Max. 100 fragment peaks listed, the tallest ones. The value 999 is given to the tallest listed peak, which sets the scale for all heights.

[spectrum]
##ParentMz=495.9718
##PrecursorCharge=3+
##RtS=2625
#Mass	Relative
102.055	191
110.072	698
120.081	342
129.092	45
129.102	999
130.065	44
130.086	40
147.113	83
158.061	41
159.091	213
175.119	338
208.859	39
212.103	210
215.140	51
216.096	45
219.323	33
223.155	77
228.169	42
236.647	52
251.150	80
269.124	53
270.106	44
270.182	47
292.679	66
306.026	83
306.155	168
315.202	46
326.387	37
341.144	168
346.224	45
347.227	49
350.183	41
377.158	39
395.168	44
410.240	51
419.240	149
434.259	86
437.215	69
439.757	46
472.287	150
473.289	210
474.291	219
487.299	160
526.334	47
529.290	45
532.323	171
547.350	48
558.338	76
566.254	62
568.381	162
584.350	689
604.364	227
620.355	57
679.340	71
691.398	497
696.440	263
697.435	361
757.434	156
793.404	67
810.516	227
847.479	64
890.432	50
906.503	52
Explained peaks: y1-H2O 129.102; y7 691.398; b8 696.440; y6 604.364; b6 568.381; y4 434.259; y1 147.113; y9 847.479; y3 347.227; y5 547.350; b2 228.169; y1-NH3 130.086
Possible identities: {"KVAVIGAGVSGLSSIK": "99%"}
Calculated mass: 1484.8926 Da
Precursor error: +0.6 ppm
Matched intensity: 28%
Bonds covered: 10 of 15
Source protein: Dimethylaniline monooxygenase [N-oxide-forming] 4 (FMO4, P31512)
Precursor neutral mass: 1484.894 Da

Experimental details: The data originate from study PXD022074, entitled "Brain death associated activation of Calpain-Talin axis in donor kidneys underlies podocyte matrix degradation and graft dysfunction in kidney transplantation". The sample was sourced from Homo sapiens. The digestion used trypsin. Which instrument? Q Exactive HF.